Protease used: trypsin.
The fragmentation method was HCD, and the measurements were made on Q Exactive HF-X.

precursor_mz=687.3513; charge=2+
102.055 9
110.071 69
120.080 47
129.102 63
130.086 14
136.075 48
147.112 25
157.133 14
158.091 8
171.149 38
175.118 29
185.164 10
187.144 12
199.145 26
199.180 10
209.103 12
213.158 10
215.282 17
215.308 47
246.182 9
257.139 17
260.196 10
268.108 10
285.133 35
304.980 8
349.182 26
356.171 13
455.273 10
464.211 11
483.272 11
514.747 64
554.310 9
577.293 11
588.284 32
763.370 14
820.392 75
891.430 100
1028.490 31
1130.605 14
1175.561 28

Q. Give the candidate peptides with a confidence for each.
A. VVFHAGWLDSSR
Conf.: near certain, 99%

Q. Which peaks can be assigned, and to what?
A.
891.43 y8
820.39 y7
110.07 imm H
514.75 y9 2+
120.08 imm F
171.15 a2
285.13 internal FH
588.28 y10 2+
1028.49 y9
175.12 y1
1175.56 y10
199.15 b2
349.18 y3
257.14 internal FH-CO
763.37 y6
356.17 internal FHA
209.10 internal HA
464.21 y4
483.27 b4
577.29 y5
455.27 a4
554.31 b5
158.09 y1-NH3

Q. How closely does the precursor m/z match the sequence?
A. Calculated m/z 687.3517 implies an error of -0.5 ppm.

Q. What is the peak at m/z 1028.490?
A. m/z 1028.490, ion y9, the last 9 residues (HAGWLDSSR), charge 1+.

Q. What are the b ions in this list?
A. b2, b4 and b5.

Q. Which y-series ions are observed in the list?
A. y1, y3, y4, y5, y6, y7, y8, y9 and y10.